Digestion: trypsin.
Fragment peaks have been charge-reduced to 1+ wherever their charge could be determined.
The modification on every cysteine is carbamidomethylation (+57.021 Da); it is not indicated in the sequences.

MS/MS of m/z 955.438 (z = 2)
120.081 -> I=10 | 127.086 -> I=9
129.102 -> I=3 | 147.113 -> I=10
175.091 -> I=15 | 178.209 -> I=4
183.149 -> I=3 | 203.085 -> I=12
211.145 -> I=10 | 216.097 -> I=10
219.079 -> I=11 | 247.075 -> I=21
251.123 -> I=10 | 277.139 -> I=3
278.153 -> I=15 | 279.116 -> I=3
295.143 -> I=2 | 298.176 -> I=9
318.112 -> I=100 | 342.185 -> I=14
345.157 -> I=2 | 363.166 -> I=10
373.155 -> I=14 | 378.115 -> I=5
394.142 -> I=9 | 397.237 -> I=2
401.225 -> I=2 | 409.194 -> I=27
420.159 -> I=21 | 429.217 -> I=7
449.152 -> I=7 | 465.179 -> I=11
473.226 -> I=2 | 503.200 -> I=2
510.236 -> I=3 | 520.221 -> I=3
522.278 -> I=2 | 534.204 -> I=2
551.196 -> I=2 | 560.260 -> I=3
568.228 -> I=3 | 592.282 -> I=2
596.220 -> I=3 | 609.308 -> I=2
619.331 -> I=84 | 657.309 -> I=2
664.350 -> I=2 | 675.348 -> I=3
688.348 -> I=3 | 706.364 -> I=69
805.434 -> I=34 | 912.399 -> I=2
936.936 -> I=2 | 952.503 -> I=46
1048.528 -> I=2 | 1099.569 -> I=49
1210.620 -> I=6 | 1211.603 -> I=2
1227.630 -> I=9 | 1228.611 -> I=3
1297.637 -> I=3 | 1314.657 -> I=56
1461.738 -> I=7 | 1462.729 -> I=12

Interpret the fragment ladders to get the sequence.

For precursor m/z 955.438 and charge 2+: neutral mass 1908.861 Da.

Take water plus a proton (19.018) as the start and read the y series from the C-terminus:
y1 147.113: +128.095 = K
y2 278.153: +131.040 = M
y3 409.194: +131.041 = M
y4 522.278: +113.084 = L/I
y5 619.331: +97.053 = P
y6 706.364: +87.033 = S
y7 805.434: +99.070 = V
y8 952.503: +147.069 = F
y9 1099.569: +147.066 = F
y10 1227.630: +128.061 = Q
y11 1314.657: +87.027 = S
y12 1461.738: +147.081 = F
How far from the last y ion to MH+? 448.13 = a stretch of undetermined residues

b series from the N-terminal end, starting value H+ (1.007):
b2 203.085: +202.078 = a gap, perhaps A + M, or D + S, or T + T
b3 318.112: +115.027 = D
b4 449.152: +131.040 = M
b5 596.220: +147.068 = F

So far the sequence reads [gap 202.078]DMFSQFFVSPLMMK, with masses in place of the unread parts. Read L as L or I.

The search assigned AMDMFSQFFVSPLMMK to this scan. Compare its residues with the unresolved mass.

- AM: calculated 202.078, observed 202.078
The peptide's calculated mass is 1908.865 Da.

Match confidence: 99%
Explained peaks: imm F 120.081; y1-H2O 129.102; y1 147.113; a2 175.091; int PL-CO 183.149; b2 203.085; int PL 211.145; int SQ 216.097; int MD-CO 219.079; int MD 247.075; int MF-CO 251.123; y2 278.153; int MF 279.116; int FF 295.143; int SPL 298.176; b3 318.112; int PLM 342.185; int FSQ-H2O 345.157; int FSQ 363.166; int MDM 378.115; int DMF 394.142; y3 409.194; int SPLM 429.217; b4 449.152; int PLMM 473.226; int FSQF 510.236; y4 522.278; a5 568.228; b5 596.220; y5 619.331; y6-H2O 688.348; y6 706.364; y7 805.434; y8 952.503; y9 1099.569; y10 1227.630; y11-NH3 1297.637; y11 1314.657; y12 1461.738